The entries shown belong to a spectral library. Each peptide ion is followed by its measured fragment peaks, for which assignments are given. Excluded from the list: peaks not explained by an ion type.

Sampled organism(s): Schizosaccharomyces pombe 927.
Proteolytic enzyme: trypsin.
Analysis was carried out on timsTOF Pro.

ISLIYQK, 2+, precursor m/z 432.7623
751.431   100% y6
438.233   72% y3
551.319   46% y4
664.405   29% y5
292.128   24% internal YQ
314.204   21% b3
258.142   17% y2-NH3
275.169   16% y2
734.413   15% y6-NH3
257.160   13% y2-H2O
477.269   10% internal SLIY
405.213   8% internal IYQ
733.416   6% y6-H2O
277.155   6% internal IY
296.198   6% b3-H2O
647.381   5% y5-NH3
534.291   5% y4-NH3
421.208   4% y3-NH3
390.241   3% internal LIY
Probability correct: 99%

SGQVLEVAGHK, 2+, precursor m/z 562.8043
753.424   100% y7
640.341   55% y6
852.491   33% y8
412.231   30% y4
273.120   22% b3
511.296   21% y5
341.192   14% y3
735.415   14% y7-H2O
372.187   12% b4
622.326   9% y6-H2O
243.133   7% internal LE
323.185   6% y3-H2O
365.194   6% internal VAGH
554.295   5% prec-NH3²⁺
Probability correct: 99%